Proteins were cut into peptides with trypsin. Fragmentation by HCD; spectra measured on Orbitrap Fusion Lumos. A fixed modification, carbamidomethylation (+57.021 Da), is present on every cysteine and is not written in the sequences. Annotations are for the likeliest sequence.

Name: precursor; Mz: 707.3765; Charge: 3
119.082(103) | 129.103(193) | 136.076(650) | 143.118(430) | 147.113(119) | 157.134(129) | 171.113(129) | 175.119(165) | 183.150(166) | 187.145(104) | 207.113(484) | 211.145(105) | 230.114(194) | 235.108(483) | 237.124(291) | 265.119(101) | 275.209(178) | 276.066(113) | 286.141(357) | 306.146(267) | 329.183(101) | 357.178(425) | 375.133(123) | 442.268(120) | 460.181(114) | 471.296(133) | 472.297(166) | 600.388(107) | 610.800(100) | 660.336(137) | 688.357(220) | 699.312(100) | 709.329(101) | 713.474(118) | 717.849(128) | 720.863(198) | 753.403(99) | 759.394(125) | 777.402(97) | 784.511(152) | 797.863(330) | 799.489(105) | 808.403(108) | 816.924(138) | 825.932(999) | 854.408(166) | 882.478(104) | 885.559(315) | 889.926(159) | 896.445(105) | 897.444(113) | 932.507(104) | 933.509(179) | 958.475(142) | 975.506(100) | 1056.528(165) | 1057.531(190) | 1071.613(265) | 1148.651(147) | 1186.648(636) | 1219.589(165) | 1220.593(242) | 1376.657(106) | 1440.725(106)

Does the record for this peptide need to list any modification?
Negative.

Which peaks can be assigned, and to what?
147.113 (y_1 +K); 275.209 (y_2 +K); 1440.725 (y_12); 720.863 (y_12(2+)); 777.402 (y_13(2+) +L); 825.932 (y_14(2+) +P); 882.478 (y_15(2+) +L); 975.506 (y_17(2+) +DA); 171.113 (b_2 +GI); 286.141 (b_3 +D); 357.178 (b_4 +A); 129.103 (y_1-18); 816.924 (y_14-18(2+)); 143.118 (a_2); 329.183 (a_4); 660.336 (int(PLTGQY)); 136.076 (imm(Y))

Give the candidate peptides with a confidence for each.
GIDALPLTGQYTHYSLDKK
ID confidence: 99%

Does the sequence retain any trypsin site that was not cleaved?
Missed cleavages: 1; C-terminal to K18.

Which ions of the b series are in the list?
b2, b3 and b4.